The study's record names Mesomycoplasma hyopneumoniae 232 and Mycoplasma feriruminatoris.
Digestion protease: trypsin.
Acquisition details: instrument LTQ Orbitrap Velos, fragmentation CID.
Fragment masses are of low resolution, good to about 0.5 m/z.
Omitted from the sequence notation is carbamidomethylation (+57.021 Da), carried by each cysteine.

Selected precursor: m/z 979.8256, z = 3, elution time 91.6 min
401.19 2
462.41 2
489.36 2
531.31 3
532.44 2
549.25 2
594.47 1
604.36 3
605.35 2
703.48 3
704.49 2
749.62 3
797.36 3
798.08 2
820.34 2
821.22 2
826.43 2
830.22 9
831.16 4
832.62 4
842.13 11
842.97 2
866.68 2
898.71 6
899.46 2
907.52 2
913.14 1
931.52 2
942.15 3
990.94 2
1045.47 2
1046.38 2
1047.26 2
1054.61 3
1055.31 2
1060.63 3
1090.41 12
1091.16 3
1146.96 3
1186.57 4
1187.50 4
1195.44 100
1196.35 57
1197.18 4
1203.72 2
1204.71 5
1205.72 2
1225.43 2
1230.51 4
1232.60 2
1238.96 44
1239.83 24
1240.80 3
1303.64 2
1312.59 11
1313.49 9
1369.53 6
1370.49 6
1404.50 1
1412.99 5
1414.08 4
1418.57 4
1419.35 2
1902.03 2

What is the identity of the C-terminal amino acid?
Lysine, written K.

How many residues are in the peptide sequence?
Residue count: 27.

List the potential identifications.
ISNFSPIAQALLGQHQGDEVEVDVNEK [0.99]

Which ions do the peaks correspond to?
| m/z | ion |
|---|---|
| 604.36 | y5 |
| 749.62 | y13++ |
| 830.22 | b8 |
| 831.16 | b8 iso1 |
| 842.13 | y15++ |
| 898.71 | y16++ |
| 942.15 | y26+++ |
| 990.94 | y18++ |
| 1054.61 | y19++ |
| 1060.63 | y9 |
| 1090.41 | y20++ |
| 1146.96 | y21++ |
| 1195.44 | y22++ |
| 1238.96 | y23++ |
| 1312.59 | b13 |
| 1313.49 | b13 iso1 |
| 1369.53 | y25++ |

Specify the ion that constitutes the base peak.
m/z 1195.44, ion y22++, the last 22 residues (PIAQALLGQHQGDEVEVDVNEK), charge 2+.

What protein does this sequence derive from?
Transcription elongation factor GreA (greA, Q5ZZL8, Mesomycoplasma hyopneumoniae), residues 123 to 149.